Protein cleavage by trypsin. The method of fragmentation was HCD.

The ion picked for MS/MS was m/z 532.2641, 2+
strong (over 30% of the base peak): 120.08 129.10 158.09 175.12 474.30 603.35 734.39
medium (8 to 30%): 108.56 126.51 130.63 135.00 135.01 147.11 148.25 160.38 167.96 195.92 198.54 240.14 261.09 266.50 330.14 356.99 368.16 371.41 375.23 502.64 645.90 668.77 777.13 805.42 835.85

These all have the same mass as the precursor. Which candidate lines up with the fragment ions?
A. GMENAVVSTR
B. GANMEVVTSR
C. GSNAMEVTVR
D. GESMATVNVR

GSNAMEVTVR, labeled C. b and y ions matched to peaks: 1 for A, 1 for B, 7 for C and 1 for D.

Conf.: 99%
Explained peaks: y1-17 = 158.09, y1 = 175.12, int ME = 261.09, b4 = 330.14, y3 = 375.23, y4 = 474.30, y5 = 603.35, y6 = 734.39, y7 = 805.42